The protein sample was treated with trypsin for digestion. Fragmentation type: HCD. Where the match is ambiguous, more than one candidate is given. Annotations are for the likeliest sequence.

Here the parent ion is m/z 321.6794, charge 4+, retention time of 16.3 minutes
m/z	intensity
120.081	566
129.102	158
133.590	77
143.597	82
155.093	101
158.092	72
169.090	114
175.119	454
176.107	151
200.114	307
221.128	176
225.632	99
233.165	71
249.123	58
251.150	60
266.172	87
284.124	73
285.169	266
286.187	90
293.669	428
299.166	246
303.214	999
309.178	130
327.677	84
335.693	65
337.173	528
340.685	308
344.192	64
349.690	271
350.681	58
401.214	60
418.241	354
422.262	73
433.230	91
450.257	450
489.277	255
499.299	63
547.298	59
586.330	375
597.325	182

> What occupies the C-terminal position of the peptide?
Residue: arginine (R).

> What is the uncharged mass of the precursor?
Result 1282.688 Da; calc: (m/z − 1.00728) × 4.

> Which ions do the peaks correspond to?
  120.081 imm F
  143.597 y2-NH3++
  158.092 y1-NH3
  169.090 b2++
  175.119 y1
  200.114 b1
  221.128 FT-CO internal
  225.632 b3++
  249.123 FT internal
  251.150 HL internal
  284.124 PAD internal
  286.187 y2-NH3
  293.669 y5++
  299.166 b4++
  303.214 y2
  309.178 a2
  337.173 b2
  340.685 b5-H2O++
  344.192 y6++
  349.690 b5++
  401.214 y3-NH3
  418.241 y3
  422.262 a3
  433.230 b3-NH3
  450.257 b3
  489.277 y4
  586.330 y5
  597.325 b4

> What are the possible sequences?
[+43.0058]-RHLFTPADKR (0.99)

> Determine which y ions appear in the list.
y1, y2, y3, y4, y5 and y6.